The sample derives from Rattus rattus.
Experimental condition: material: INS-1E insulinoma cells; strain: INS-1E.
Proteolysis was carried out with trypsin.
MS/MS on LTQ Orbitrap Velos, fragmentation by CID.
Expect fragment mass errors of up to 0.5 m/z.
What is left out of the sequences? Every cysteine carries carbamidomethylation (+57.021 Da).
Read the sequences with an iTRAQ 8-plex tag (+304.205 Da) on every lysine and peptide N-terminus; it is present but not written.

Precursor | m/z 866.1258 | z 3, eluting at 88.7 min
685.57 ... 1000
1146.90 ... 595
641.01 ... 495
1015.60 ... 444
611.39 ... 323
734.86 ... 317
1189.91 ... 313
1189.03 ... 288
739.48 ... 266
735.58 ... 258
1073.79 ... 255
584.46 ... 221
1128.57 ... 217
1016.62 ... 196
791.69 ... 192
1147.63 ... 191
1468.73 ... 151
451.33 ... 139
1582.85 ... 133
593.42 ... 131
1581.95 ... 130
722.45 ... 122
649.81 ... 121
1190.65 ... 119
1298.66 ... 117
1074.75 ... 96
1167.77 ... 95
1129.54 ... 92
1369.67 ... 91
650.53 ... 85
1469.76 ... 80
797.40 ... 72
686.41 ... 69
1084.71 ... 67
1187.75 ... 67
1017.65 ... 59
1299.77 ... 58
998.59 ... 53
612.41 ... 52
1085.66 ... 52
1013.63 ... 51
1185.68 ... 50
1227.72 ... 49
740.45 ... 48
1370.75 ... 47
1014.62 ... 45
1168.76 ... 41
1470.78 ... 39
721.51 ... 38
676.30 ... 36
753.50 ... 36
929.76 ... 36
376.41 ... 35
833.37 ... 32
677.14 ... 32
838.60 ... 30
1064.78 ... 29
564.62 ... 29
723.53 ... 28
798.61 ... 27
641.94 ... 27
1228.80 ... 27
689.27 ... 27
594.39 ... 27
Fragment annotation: b1 = 376.41, y1 = 451.33, b9-H2O++ = 584.46, b9++ or y2-H2O = 593.42, y2 = 611.39, y2 M+1 = 612.41, b10-H2O++ = 641.01, b10++ or y8++ = 649.81, b11++ = 685.57, y3-H2O = 721.51, y3-NH3 = 722.45, y3-NH3 M+1 = 723.53, b12++ = 734.86, y3 = 739.48, y3 M+1 = 740.45, b13++ = 791.69, b15++ = 929.76, y5-NH3 = 998.59, b7 = 1013.63, y5 = 1015.60, y5 M+1 = 1016.62, b17-H2O++ = 1064.78, b17++ or y16-H2O++ = 1073.79, b8 = 1084.71, b8 M+1 = 1085.66, y6 = 1128.57, y6 M+1 = 1129.54, b9 = 1185.68, y7 = 1227.72, y7 M+1 = 1228.80, y8 or b10 = 1298.66, b11 = 1369.67, b11 M+1 = 1370.75, b12 = 1468.73, b12 M+1 = 1469.76, b13 = 1581.95, b13 M+1 = 1582.85
Peptide: AGGFNDFATLAVIFEQCK
Match probability: 99%
Runners-up: none
Modified residues: only the fixed ones | Monoisotopic mass: 2595.3617 Da | Mass error: -2.3 ppm | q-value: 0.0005 | Observed mass: 2595.356 Da